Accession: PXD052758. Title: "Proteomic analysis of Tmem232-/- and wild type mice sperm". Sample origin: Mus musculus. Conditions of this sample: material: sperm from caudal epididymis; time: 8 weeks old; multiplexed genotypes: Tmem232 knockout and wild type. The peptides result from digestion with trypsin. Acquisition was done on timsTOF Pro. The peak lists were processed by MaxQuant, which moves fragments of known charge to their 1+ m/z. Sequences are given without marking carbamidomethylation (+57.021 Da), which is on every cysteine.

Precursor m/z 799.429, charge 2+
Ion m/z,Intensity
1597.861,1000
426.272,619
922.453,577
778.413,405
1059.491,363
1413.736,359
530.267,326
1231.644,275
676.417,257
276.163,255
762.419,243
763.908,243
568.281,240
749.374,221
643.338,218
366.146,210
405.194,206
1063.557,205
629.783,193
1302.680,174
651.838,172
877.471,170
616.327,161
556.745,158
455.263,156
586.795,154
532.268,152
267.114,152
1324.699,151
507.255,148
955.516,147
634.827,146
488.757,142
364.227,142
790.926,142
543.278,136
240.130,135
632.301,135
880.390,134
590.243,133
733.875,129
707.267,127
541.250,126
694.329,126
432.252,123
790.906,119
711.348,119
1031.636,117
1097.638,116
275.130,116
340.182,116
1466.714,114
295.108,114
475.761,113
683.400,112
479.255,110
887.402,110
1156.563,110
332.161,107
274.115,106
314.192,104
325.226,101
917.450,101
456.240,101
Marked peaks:
276.163: y2
762.419: y6
922.453: y7
1059.491: y8
586.795: y9++
643.338: y10++
1413.736: y11
763.908: y12++
426.272: b4
676.417: b6
634.827: y10-NH3++
1063.557: b9-NH3
532.268: b9-NH3++
790.926: precursor-NH3++
1597.861: precursor
Top hit: ALQLLHCFPLETR
How sure: confident
Formula: C72H116N20O19S; Monoisotopic mass: 1596.8446 Da; Matched intensity: 40%; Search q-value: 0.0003; Taxon: Mus musculus; Observed mass: 1596.843 Da; Stretches of unproven order: F8-E11, T12-R13